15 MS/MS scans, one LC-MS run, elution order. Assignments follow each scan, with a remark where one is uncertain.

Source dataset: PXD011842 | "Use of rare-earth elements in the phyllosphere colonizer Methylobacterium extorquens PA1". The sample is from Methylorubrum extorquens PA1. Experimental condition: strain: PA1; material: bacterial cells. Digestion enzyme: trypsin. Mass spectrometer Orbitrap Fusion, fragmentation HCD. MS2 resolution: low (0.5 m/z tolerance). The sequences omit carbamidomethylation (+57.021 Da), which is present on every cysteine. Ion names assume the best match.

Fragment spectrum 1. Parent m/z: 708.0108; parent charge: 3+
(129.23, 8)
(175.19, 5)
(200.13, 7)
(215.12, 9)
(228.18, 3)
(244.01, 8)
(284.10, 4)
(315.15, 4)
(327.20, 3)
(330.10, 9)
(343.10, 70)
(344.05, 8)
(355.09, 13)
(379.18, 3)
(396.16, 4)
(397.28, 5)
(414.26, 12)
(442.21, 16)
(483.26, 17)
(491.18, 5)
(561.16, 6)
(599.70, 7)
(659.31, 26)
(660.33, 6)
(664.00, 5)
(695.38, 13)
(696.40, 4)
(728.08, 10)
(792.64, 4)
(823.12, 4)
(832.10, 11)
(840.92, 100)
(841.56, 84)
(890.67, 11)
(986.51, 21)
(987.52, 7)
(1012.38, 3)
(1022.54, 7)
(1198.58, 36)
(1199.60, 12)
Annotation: 175.19 [y1 +R], 491.18 [y5], 659.31 [y7 +PA], 986.51 [y11], 1198.58 [y13 +PN[+0.9840]], 599.70 [y13(2+)], 664.00 [y14(2+) +K], 728.08 [y16(2+) +GA], 792.64 [y17(2+) +E], 840.92 [y18(2+) +P], 561.16 [y18(3+)], 890.67 [y19(2+) +V], 215.12 [b2 +VD], 343.10 [b3 +Q], 442.21 [b4 +V], 832.10 [y18-18(2+)], 315.15 [a3], 414.26 [a4], 330.10 [y3-17 or y7(2+)], 660.33 [y7 iso1], 987.52 [y11 iso1], 1199.60 [y13 iso1]
Match: VDQVPEGAKPN[+0.9840]GAAQPAGSGDR (90%)
PTMs: deamidation on N11; Calculated monoisotopic mass: 2121.0087 Da; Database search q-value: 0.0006

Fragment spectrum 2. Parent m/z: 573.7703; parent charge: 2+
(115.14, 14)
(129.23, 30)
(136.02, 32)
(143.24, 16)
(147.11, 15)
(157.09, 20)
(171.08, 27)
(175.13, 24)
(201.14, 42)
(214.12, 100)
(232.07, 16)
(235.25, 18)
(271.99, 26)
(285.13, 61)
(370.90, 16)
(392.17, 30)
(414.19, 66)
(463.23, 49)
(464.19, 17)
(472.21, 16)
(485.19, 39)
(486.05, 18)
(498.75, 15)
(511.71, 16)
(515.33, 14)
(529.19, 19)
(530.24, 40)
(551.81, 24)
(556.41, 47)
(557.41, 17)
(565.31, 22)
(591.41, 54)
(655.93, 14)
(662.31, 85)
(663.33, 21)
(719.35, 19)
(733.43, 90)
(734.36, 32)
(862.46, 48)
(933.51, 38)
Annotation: 175.13 [y1 +R], 232.07 [y2 +G], 392.17 [y3 +C], 463.23 [y4 +A], 591.41 [y5 +Q], 662.31 [y6 +A], 733.43 [y7 +A], 862.46 [y8 +E], 933.51 [y9 +A], 115.14 [b1 +[+43.0058]-A], 214.12 [b2 +V], 285.13 [b3 +A], 414.19 [b4 +E], 485.19 [b5 +A], 556.41 [b6 +A], 157.09 [y1-18], 464.19 [y4 iso1], 557.41 [b6 iso1], 663.33 [y6 iso1], 734.36 [y7 iso1]
Match: [+43.0058]-AVAEAAQACGR (90%)
PTMs: carbamylation on the N-terminus; Calculated monoisotopic mass: 1145.5248 Da; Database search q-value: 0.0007

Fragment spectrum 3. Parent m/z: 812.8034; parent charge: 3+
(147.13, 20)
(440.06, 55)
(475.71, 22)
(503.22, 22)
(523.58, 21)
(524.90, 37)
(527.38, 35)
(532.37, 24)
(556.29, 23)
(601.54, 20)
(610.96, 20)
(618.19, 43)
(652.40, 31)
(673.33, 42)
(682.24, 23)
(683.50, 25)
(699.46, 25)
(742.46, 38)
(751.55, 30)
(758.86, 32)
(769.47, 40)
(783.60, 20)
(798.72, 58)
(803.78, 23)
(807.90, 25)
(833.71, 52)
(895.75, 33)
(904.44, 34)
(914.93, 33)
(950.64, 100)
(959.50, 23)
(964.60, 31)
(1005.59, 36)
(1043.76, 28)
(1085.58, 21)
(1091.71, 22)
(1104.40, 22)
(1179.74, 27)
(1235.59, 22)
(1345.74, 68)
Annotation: 147.13 [y1 +K], 532.37 [y5], 904.44 [y9], 1005.59 [y10 +T], 503.22 [y10(2+)], 1345.74 [y14], 673.33 [y14(2+)], 699.46 [b6], 1091.71 [b10], 964.60 [a9]
Match: SRVGKK[+43.0058]PVPVPSGVTATVTGQTVK (15%); alternatively SRVGK[+43.0058]KPVPVPSGVTATVTGQTVK (15%)
These differ only in where the modification sits.

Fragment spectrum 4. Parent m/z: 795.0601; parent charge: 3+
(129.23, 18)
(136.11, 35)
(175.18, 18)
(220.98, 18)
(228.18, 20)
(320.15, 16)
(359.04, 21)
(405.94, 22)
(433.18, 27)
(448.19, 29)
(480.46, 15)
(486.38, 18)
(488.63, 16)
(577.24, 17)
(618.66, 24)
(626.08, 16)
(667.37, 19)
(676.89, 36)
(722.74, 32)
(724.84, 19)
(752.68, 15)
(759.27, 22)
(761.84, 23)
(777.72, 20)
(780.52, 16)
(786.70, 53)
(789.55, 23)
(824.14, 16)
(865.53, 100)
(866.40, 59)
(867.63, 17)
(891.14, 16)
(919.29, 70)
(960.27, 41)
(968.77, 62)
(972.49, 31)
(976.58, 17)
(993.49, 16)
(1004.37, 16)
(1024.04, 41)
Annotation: 175.18 [y1 +R], 865.53 [y7], 433.18 [y7(2+)], 993.49 [y8 +Q], 676.89 [y11(2+) +TEQ[+0.9840]], 761.84 [y13(2+) +GL], 919.29 [y16(2+) +NSL], 968.77 [y17(2+) +V], 220.98 [b2 +YG], 320.15 [b3 +V], 448.19 [b4 +Q], 976.58 [y8-17], 136.11 [imm. Y], 866.40 [y7 iso1]
Match: YGVQVNSLGLTEQ[+0.9840]QPENNVHR (80%); alternatively YGVQVNSLGLTEQQ[+0.9840]PENNVHR (5%)
These differ only in where the modification sits.
Source protein: Protein meaA (KEC54_01200, A0AAX3WFR7)

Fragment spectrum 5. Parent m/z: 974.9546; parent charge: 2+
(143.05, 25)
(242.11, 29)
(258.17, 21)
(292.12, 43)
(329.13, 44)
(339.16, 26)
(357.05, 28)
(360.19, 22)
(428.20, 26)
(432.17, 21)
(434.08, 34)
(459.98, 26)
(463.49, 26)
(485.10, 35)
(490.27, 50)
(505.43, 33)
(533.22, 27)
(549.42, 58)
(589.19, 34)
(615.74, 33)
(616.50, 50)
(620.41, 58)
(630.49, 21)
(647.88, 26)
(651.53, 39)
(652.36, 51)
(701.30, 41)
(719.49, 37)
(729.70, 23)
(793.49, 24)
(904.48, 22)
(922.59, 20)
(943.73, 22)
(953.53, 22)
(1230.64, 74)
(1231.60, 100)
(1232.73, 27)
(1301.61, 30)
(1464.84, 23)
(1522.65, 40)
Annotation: 490.27 [y5], 589.19 [y6 +V], 904.48 [y8 +WQ[+0.9840]], 1230.64 [y11 +PND], 615.74 [y11(2+)], 1301.61 [y12 +A], 651.53 [y12(2+)], 1464.84 [y13 +Y], 143.05 [b2 +AA], 242.11 [b3 +V], 357.05 [b4 +D], 428.20 [b5 +A], 485.10 [b6 +G], 719.49 [b8 +YA], 1231.60 [b12], 339.16 [b4-18], 630.49 [b7-18], 701.30 [b8-18], 329.13 [a4], 1232.73 [b12 iso1]
Match: AAVDAGYAPNDWQ[+0.9840]VGQTGK (80%); alternatively AAVDAGYAPN[+0.9840]DWQVGQTGK (15%)
These differ only in where the modification sits.

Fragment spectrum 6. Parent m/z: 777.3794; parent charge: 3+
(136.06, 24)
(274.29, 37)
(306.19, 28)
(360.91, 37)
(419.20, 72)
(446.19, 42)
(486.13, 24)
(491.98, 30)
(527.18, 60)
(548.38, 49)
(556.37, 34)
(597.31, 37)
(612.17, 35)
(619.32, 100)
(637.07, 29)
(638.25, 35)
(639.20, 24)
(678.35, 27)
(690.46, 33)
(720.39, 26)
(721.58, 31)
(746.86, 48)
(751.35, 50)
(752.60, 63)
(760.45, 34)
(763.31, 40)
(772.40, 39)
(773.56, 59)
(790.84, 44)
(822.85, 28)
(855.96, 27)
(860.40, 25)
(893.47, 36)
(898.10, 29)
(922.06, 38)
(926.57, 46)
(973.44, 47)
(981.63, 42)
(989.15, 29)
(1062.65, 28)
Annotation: none made
Match: no peptide assigned

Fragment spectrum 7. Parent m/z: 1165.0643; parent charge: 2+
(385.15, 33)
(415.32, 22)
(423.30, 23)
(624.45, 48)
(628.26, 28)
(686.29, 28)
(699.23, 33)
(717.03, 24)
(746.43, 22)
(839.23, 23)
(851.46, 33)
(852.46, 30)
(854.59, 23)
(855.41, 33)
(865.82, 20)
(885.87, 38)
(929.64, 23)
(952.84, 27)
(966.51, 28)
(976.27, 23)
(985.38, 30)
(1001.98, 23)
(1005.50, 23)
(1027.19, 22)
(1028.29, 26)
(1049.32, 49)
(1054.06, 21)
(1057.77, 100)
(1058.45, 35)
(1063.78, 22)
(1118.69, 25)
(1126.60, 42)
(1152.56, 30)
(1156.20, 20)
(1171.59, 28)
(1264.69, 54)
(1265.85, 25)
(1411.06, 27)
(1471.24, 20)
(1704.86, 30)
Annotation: 385.15 [y3 +HTK], 624.45 [y6 +PAA], 865.82 [y8 +KI], 1411.06 [y12], 1057.77 [y18(2+)], 1704.86 [b14], 854.59 [y15-18(2+)]
Match: VDPCMSEVFPWDKIPAAHTK at M+1 (30%)

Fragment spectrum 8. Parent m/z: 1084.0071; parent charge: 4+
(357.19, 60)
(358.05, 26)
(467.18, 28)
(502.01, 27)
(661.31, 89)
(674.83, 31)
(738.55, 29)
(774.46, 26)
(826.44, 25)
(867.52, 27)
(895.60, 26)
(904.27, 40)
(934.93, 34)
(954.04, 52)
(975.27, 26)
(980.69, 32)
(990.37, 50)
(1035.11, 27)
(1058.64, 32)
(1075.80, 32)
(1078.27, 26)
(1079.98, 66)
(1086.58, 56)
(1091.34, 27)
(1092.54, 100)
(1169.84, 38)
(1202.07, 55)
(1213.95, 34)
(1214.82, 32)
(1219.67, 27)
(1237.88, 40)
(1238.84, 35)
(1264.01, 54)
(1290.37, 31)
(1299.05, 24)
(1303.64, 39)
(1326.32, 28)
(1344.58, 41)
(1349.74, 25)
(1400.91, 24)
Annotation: 467.18 [y3 +YER], 661.31 [y5 +GH], 774.46 [y6 +L], 502.01 [y8(2+) +LD], 738.55 [y13(2+)], 1169.84 [y21(2+)], 1237.88 [y22(2+) +H], 1092.54 [y30(3+)], 1326.32 [y36(3+)], 357.19 [b3 +KLD], 1058.64 [b9], 1091.34 [b20(2+)], 1213.95 [b22(2+) +VF], 1264.01 [b23(2+) +V], 826.44 [b7-18]
Match: KLDPYLNVDPGTMSPTQHGEVFVTDDGAETDLDLGHYER at M+1 (85%)
PTMs: none; Calculated monoisotopic mass: 4330.9965 Da; Source protein: CTP synthase (pyrG, B7KUU9)

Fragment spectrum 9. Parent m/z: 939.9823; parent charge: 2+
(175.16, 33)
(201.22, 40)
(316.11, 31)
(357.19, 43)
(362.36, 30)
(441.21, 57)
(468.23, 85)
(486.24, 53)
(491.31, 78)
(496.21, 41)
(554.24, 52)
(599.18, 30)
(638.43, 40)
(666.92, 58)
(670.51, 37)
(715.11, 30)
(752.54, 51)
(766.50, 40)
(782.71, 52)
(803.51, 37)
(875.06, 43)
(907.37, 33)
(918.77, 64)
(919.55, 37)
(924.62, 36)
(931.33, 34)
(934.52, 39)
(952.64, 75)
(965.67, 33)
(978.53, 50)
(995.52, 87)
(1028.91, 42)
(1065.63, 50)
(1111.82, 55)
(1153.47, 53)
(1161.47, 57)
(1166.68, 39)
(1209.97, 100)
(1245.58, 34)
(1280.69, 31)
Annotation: 175.16 [y1 +R], 491.31 [y4 +TQS], 638.43 [y5 +F], 924.62 [y7 +DK[+43.0058]], 995.52 [y8 +A], 1280.69 [y11 +ATL], 357.19 [b4], 486.24 [b5 +E], 670.51 [b7 +LA], 468.23 [b5-18], 931.33 [parent-18(2+)]
Match: LGDAELATLADK[+43.0058]FTQSR (85%)
PTMs: carbamylation on K12; Calculated monoisotopic mass: 1877.9483 Da; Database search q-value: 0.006

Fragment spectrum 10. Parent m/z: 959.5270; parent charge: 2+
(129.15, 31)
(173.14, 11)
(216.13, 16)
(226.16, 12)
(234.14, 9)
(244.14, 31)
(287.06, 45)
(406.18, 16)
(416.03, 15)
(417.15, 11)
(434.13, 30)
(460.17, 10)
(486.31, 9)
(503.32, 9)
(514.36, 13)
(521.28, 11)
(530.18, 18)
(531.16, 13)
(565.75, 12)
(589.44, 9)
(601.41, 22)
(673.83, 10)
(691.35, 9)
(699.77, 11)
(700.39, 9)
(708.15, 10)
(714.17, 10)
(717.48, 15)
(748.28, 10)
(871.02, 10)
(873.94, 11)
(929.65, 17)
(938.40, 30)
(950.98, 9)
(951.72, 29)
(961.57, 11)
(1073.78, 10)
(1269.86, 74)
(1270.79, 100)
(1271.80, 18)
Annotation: 244.14 [y2 +PK], 1073.78 [y11], 1269.86 [y13 +PV], 699.77 [y14(2+) +K], 173.14 [b1 +[+43.0058]-E], 287.06 [b2 +N], 434.13 [b3 +F], 521.28 [b4 +S], 129.15 [y1-18], 226.16 [y2-18], 503.32 [b4-18], 406.18 [a3], 416.03 [y4 or b3-18]
Match: [+43.0058]-ENFSKPVIGFVAGLTAPK (40%)

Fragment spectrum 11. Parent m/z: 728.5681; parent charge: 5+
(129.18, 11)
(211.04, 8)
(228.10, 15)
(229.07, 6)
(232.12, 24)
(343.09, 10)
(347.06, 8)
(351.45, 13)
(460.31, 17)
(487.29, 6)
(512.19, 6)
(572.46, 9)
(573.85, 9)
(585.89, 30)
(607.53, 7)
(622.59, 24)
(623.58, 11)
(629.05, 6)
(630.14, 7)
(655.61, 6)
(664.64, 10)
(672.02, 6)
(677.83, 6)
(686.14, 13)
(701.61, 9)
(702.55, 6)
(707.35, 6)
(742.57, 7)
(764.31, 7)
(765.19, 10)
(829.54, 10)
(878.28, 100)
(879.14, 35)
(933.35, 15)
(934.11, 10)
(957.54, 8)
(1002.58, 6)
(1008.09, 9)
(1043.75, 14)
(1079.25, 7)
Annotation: 232.12 [y2 +GR], 347.06 [y3 +N[+0.9840]], 460.31 [y4 +L], 701.61 [y6 +LK], 351.45 [y6(2+)], 1002.58 [y9 +DAD], 707.35 [y13(2+)], 765.19 [y14(2+) +D], 829.54 [y15(2+) +E], 878.28 [y16(2+) +P], 585.89 [y16(3+)], 672.02 [y18(3+) +MQ], 228.10 [b2 +LN], 343.09 [b3 +D], 686.14 [b11(2+)], 742.57 [b12(2+) +I], 211.04 [b2-17], 622.59 [y11(2+) or y17-18(3+)]
Match: LNDAGVWHYWQIAAMQPEDVAKLDADLKLN[+0.9840]GR (98%)
PTMs: deamidation on N30; Calculated monoisotopic mass: 3637.7988 Da; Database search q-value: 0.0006; Source protein: Small ribosomal subunit protein uS2 (rpsB, A9W4G3)

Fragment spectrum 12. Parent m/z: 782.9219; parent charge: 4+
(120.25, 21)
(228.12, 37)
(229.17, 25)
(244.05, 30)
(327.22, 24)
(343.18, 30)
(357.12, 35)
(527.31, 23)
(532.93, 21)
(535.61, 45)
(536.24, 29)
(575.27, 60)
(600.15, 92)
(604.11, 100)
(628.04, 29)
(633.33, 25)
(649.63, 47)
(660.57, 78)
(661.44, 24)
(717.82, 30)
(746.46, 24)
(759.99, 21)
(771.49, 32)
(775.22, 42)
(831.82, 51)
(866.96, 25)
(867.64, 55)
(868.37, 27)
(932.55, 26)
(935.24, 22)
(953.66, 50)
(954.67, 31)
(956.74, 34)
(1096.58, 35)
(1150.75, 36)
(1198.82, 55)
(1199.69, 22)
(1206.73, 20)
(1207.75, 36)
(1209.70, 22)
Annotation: 953.66 [y8], 1206.73 [y11 +GPV], 604.11 [y11(2+)], 660.57 [y12(2+) +L], 775.22 [y14(2+) +ND], 831.82 [y15(2+) +I], 866.96 [y16(2+) +A], 868.37 [y24(3+)], 935.24 [y26(3+) +EA], 228.12 [b2 +[+43.0058]-AI], 327.22 [b3 +V], 527.31 [b5 +EA], 956.74 [b9], 535.61 [b10(2+) +I], 1198.82 [b11 +E], 600.15 [b11(2+)], 649.63 [b12(2+) +V], 954.67 [y8 iso1], 1199.69 [b11 iso1]
Match: [+43.0058]-AIVEAGRTDIEVVAINDLGPVETNAHLLR (70%)

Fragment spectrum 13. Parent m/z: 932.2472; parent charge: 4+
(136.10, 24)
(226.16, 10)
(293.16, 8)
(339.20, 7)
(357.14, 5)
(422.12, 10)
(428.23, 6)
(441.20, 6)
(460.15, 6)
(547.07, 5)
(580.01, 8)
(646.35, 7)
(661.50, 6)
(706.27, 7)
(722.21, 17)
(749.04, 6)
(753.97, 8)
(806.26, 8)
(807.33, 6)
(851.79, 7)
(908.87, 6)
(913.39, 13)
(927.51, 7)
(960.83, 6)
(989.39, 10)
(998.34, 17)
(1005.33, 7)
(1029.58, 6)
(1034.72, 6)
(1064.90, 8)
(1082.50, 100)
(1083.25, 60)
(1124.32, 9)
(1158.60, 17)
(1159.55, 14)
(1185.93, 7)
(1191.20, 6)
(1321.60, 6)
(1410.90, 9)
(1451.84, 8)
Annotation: 460.15 [y4], 1185.93 [y11], 1410.90 [y13 +PK], 706.27 [y13(2+)], 806.26 [y15(2+) +VT], 913.39 [y17(2+) +TI], 998.34 [y19(2+) +GI], 1082.50 [y21(2+) +PA], 722.21 [y21(3+)], 1124.32 [y31(3+)], 357.14 [b3 +[+43.0058]-LSL], 1029.58 [b9], 1158.60 [b10 +E], 580.01 [b10(2+)], 1321.60 [b11 +Y], 661.50 [b11(2+)], 960.83 [y18-18(2+)], 989.39 [y19-18(2+)], 226.16 [b2-18], 339.20 [b3-18], 136.10 [imm. Y], 1159.55 [b10 iso1]
Match: [+43.0058]-LSLGYSHDIEYEIPAGITIVTPKPTEIVVSGIDR (35%)

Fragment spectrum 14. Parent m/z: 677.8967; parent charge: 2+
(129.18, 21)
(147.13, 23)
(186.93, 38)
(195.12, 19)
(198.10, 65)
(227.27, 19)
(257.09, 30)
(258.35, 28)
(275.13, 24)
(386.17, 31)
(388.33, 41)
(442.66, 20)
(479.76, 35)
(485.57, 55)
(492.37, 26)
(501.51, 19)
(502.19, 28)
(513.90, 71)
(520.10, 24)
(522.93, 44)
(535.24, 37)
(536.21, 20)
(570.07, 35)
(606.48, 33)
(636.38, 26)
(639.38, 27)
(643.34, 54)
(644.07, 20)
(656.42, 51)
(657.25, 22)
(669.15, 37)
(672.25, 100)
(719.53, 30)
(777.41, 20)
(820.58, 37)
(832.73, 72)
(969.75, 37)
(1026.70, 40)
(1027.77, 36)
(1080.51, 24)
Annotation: 147.13 [y1 +K], 275.13 [y2 +Q], 388.33 [y3 +L], 535.24 [y4 +F], 606.48 [y5 +A], 719.53 [y6 +L], 832.73 [y7 +I], 969.75 [y8 +H], 485.57 [y8(2+)], 1026.70 [y9 +G], 513.90 [y9(2+)], 386.17 [b4], 636.38 [b6 +HI], 820.58 [b8 +LA], 1080.51 [b10 +FL], 129.18 [y1-18], 258.35 [y2-17], 198.10 [b2-18], 669.15 [parent-18(2+)]
Match: [+43.0058]-TAIGHILAFLQK (80%)

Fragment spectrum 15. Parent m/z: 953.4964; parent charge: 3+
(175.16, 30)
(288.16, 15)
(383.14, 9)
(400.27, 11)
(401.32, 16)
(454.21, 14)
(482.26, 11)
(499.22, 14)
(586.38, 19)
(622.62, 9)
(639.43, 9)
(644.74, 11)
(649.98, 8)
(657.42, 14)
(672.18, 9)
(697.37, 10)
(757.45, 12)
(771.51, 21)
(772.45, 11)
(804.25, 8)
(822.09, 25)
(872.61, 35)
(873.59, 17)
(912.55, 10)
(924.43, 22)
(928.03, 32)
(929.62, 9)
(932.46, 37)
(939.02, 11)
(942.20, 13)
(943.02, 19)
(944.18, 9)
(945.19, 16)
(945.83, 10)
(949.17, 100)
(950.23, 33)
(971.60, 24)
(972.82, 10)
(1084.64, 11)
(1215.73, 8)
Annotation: 175.16 [y1 +R], 288.16 [y2 +I], 401.32 [y3 +L], 586.38 [y5 +GQ], 657.42 [y6 +A], 771.51 [y7 +N], 872.61 [y8 +T], 971.60 [y9 +V], 1084.64 [y10 +L], 1215.73 [y11 +M], 400.27 [b4], 499.22 [b5 +V], 644.74 [b13(2+)], 482.26 [b5-17], 639.43 [y6-18 or b7-18], 772.45 [y7 iso1], 873.59 [y8 iso1]
Match: N[+0.9840]GNLVASFPVEASDQIMLVTNAGQLIR (80%); alternatively NGN[+0.9840]LVASFPVEASDQIMLVTNAGQLIR (15%)
These differ only in where the modification sits.
Source protein: DNA gyrase subunit A (gyrA, A0A1P8QMZ6)